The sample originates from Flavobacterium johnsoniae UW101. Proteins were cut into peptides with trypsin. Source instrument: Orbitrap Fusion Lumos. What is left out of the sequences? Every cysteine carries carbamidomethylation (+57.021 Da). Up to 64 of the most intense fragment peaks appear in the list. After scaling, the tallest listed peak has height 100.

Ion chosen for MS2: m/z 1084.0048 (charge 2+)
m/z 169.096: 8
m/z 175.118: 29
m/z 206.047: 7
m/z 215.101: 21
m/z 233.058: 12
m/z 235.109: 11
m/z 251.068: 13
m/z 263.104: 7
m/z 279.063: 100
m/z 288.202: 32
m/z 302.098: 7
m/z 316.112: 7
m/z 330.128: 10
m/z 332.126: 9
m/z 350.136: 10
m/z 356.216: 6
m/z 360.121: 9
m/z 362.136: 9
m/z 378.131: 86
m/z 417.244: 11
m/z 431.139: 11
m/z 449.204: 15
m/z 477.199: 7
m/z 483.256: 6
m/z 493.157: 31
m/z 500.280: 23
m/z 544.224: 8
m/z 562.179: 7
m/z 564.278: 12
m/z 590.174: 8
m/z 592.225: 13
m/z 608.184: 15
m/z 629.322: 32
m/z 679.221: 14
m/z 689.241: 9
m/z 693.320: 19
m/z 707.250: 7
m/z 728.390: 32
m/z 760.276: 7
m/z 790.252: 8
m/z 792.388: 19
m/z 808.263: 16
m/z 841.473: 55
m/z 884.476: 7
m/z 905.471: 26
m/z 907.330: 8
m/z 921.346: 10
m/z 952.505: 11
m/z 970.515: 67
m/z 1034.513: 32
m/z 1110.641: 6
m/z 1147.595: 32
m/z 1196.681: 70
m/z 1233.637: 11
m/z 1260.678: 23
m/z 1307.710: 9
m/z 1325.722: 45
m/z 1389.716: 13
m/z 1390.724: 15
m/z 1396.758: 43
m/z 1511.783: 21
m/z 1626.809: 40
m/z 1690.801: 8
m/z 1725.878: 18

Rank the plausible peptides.
VDM[Dioxidation]VDDAELLELVEM[Oxidation]EIR (90%)

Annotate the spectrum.
b3 (378.13); y10-CH4SO (1196.68); y8-CH4SO (970.52); y7-CH4SO (841.47); y11-CH4SO (1325.72); y12-CH4SO (1396.76); y14-CH4SO (1626.81); y8 (1034.51); y5-CH4SO (629.32); y6-CH4SO (728.39); y2 (288.20); y9 (1147.60); int DM[Dioxidation]VD (493.16); y1 (175.12); y7 (905.47); y4-CH4SO (500.28); y10 (1260.68); y13-CH4SO (1511.78); b2 (215.10); y5 (693.32); y6 (792.39); y15-CH4SO (1725.88); y11 isotope (1390.72); a4 (449.20); y11 (1389.72); b5 (592.23); y4 (564.28); y3 (417.24); int DDAE (431.14); int VDD (330.13); a3 (350.14); b6-H2O (689.24); b3-H2O (360.12); b8 (907.33); y14 (1690.80); b6 (707.25); int DAE (316.11); int DDA (302.10); b7-H2O (760.28); b4 (477.20); int ELL (356.22)

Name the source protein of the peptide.
Elongation factor Tu (tuf, A5FIJ9), residues 138 to 155.

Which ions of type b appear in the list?
b2, b3, b4, b5, b6 and b8.